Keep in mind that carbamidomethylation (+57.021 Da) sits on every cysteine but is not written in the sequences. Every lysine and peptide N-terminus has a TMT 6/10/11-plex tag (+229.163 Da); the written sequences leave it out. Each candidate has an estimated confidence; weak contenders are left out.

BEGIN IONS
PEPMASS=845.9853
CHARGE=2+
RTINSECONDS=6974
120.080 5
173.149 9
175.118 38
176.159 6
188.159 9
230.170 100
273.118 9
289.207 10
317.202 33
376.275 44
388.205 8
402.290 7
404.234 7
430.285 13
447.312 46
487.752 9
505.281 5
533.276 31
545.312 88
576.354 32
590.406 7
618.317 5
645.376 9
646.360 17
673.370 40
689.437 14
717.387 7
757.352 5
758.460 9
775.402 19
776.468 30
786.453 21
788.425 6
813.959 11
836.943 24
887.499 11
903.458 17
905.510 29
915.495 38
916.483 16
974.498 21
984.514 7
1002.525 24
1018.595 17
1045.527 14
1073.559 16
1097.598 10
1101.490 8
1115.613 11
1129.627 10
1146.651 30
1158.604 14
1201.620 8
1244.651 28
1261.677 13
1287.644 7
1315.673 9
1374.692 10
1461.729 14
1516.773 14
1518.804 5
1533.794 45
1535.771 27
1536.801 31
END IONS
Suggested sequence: SLDQLESIEAK [0.99]
Molecular formula: C68[13C]8H129N15[15N]2O25 | Share of listed intensity explained: 59% | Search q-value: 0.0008 | Organism: Felis catus | Measured neutral mass: 1689.956 Da | Order not shown by the fragments: none
Assigned peaks: y(1) = 376.275 | y(2) = 447.312 | y(3) = 576.354 | y(4) = 689.437 | y(5) = 776.468 | y(6) = 905.510 | y(7) = 1018.595 | y(8) = 1146.651 | y(9) = 1261.677 | b(1) = 317.202 | b(2) = 430.285 | b(3) = 545.312 | b(4) = 673.370 | b(5) = 786.453 | b(6) = 915.495 | b(7) = 1002.525 | b(8) = 1115.613 | b(9) = 1244.651 | y(5)-H2O = 758.460 | y(6)-H2O = 887.499 | y(8)-NH3 = 1129.627 | b(7)-H2O = 984.514 | b(8)-H2O = 1097.598 | a(1) = 289.207 | a(2) = 402.290 | a(4) = 645.376 | whole tag = 230.170

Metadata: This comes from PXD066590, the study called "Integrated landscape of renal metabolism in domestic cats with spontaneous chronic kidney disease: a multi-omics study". The sample comes from Felis catus. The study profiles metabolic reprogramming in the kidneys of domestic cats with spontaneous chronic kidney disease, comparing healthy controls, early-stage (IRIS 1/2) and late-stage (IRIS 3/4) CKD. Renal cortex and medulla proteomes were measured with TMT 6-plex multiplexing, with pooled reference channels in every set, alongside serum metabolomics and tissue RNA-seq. The sample: material: kidney cortex. For digestion, trypsin was used. Mass spectrometer: Orbitrap Fusion Lumos.